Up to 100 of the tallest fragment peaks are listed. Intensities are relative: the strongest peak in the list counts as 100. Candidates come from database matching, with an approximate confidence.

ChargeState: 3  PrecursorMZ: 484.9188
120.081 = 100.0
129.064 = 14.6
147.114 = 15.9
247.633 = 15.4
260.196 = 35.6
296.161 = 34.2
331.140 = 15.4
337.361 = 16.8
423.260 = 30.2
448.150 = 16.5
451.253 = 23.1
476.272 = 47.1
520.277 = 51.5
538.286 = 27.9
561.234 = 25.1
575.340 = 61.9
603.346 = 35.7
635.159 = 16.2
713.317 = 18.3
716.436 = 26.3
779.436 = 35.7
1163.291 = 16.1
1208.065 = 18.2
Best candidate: TEC(cam)GLLGFVTDLK
P(correct): 0.99
Modifications: carbamidomethylation on C3
Chemical formula: C64H105N15O21S
Monoisotopic mass: 1451.7330 Da
Mass error: +1.1 ppm
Bonds covered: 7 of 12
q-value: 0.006
Measured neutral mass: 1451.735 Da
Peak identities: {"y1": 147.114, "y2": 260.196, "y4": 476.272, "y5": 575.340, "y7": 779.436, "b4": 448.150, "b5": 561.234, "imm F": 120.081}

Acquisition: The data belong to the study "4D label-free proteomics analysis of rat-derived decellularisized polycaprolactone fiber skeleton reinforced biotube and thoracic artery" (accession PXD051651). The sample was taken from Rattus norvegicus. Sample details: material: decellularized polycaprolactone fiber reinforced biotube. Enzymatic digestion was performed using trypsin. Which instrument and fragmentation? Orbitrap Fusion and HCD.